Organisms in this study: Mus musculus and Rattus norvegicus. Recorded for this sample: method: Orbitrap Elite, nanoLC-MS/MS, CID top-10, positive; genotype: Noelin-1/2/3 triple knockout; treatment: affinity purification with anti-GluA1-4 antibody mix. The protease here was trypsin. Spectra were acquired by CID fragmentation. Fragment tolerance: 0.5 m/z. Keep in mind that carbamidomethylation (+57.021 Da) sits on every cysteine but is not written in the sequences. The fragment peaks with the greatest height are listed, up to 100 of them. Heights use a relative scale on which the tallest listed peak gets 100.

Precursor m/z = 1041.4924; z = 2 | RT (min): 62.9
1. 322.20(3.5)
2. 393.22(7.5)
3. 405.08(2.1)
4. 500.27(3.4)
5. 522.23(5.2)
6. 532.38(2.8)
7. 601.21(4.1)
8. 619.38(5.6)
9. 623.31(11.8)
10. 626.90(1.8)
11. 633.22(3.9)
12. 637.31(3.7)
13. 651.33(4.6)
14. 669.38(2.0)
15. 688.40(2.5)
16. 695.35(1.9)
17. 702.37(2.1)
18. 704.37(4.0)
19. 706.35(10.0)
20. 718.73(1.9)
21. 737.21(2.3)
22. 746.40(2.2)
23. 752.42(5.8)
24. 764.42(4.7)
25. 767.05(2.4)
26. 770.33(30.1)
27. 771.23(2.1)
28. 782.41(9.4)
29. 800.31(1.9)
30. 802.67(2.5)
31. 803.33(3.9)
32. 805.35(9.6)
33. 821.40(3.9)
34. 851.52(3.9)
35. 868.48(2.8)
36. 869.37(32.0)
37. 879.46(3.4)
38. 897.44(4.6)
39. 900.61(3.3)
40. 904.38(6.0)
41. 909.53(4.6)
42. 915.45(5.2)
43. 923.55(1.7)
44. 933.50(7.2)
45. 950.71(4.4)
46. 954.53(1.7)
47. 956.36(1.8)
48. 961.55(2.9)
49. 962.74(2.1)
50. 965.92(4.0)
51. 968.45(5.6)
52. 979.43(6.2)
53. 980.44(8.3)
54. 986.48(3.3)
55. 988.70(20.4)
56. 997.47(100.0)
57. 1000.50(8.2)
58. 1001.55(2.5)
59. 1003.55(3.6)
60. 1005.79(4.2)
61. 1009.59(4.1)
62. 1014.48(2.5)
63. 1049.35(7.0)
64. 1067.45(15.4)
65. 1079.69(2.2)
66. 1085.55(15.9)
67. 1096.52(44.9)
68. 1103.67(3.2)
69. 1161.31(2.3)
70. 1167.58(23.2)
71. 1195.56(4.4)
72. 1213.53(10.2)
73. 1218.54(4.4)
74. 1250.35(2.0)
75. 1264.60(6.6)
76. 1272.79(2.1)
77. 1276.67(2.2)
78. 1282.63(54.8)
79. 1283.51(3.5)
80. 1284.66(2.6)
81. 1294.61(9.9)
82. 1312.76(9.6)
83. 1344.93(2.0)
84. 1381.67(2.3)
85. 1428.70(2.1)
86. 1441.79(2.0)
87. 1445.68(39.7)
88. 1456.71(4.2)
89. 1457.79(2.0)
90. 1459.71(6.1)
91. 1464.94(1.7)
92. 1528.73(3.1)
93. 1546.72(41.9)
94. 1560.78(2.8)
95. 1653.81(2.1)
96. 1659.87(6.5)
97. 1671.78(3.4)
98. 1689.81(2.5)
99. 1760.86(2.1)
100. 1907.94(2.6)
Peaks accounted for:
y2 +FR 322.20
y3 +A 393.22
y4 +E 522.23
y5 +T 623.31
y6 +M[+15.9949] 770.33
y7 +V 869.37
y8 +Q 997.47
y9 +V 1096.52
y10 +A 1167.58
y11 +D 1282.63
y12 +Y 1445.68
y13 +T 1546.72
y14 +L 1659.87
y16++ +SA 909.53
b6 637.31
b7 +Y 800.31
b8 +D 915.45
b9 +A 986.48
b10 +V 1085.55
b11 +Q 1213.53
b12 +V 1312.76
b13 +M[+15.9949] 1459.71
b14 +T 1560.78
b15 +E 1689.81
b16 +A 1760.86
b17 +F 1907.94
y6-H2O 752.42
y8-H2O 979.43
y8-NH3 980.44
y11-H2O 1264.60
y12-NH3 1428.70
y13-H2O 1528.73
b4-H2O 405.08
b6-H2O 619.38
b7-H2O 782.41
b8-H2O 897.44
b9-H2O 968.45
b10-H2O 1067.45
b11-H2O 1195.56
b12-H2O 1294.61
b15-H2O 1671.78
y6 isotope 771.23
y11 isotope 1283.51
Best candidate: YTSALTYDAVQVM[+15.9949]TEAFR 99%
Formula: C92H140N22O31S
Calculated mass: 2080.9776 Da
Mass error: -3.5 ppm
Bond coverage: 15 of 17
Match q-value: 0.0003
Observed mass: 2080.970 Da